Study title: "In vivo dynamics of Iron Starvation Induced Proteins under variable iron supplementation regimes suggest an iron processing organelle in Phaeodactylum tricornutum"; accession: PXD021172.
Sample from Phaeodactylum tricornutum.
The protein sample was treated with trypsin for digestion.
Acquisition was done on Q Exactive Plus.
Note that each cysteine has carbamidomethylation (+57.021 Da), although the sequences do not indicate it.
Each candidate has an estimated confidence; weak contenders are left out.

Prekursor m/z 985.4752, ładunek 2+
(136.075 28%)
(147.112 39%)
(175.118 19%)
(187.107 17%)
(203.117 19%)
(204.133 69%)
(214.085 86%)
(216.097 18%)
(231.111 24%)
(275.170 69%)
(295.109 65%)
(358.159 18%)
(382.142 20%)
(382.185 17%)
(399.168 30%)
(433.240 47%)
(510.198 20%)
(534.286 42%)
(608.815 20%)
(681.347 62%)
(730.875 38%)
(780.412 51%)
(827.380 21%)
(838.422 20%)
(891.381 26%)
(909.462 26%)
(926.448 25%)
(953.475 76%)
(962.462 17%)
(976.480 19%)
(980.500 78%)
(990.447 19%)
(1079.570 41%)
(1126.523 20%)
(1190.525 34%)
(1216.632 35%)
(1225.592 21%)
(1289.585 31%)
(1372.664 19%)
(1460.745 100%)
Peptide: FM[+15.9949]SQPFHVAEVFTGTAGK - confident, 99%
Bond coverage: 14 of 17 | Protein match: ATP synthase subunit beta (atpB, B7FS46) | Protein positions: 439-456 | Species: Phaeodactylum tricornutum | Neutral mass: 1968.936 Da
Peaks accounted for:
m/z 147.112: y1
m/z 187.107: y2-NH3
m/z 204.133: y2
m/z 216.097: SQ internal
m/z 231.111: b2-CH4SO
m/z 275.170: y3
m/z 295.109: b2
m/z 382.142: b3
m/z 382.185: PFH internal
m/z 433.240: y5
m/z 510.198: b4
m/z 534.286: y6
m/z 608.815: y12(2+)
m/z 681.347: y7
m/z 730.875: y14(2+)
m/z 780.412: y8
m/z 827.380: b7-CH4SO
m/z 838.422: y16(2+)
m/z 891.381: b7
m/z 909.462: y9
m/z 926.448: b8-CH4SO
m/z 953.475: precursor-CH4SO(2+)
m/z 980.500: y10
m/z 990.447: b8
m/z 1079.570: y11
m/z 1126.523: b10-CH4SO
m/z 1190.525: b10
m/z 1216.632: y12
m/z 1225.592: b11-CH4SO
m/z 1289.585: b11
m/z 1372.664: b12-CH4SO
m/z 1460.745: y14